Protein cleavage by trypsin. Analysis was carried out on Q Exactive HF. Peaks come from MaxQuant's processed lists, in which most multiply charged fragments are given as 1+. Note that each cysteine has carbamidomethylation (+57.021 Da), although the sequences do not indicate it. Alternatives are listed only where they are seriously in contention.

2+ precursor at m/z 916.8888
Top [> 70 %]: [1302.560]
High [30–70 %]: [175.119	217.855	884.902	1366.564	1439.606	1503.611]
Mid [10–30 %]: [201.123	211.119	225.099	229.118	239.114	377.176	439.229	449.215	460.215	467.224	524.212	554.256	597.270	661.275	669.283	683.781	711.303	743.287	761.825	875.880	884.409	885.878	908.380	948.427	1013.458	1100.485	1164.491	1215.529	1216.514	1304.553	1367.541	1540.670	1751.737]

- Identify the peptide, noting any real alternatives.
  DLTHSDSESSLHM[Oxidation]SDR - firm

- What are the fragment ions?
  175.119	y1
201.123	a2
229.118	b2
377.176	y3
439.229	a4
449.215	b4-H2O
460.215	y4-CH4SO
467.224	b4
524.212	y4
554.256	b5
597.270	y5-CH4SO
661.275	y5
669.283	b6
683.781	y12^2+
908.380	precursor-NH3^2+
948.427	y8
1013.458	y9-CH4SO
1164.491	y10
1215.529	y11-CH4SO
1302.560	y12-CH4SO
1366.564	y12
1439.606	y13-CH4SO
1503.611	y13
1540.670	y14-CH4SO

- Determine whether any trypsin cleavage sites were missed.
  Zero missed sites.

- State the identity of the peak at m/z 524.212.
  The ion y4 accounts for m/z 524.212: the last 4 residues (MSDR), charge 1+.

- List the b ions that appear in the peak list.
  b2, b4, b5 and b6.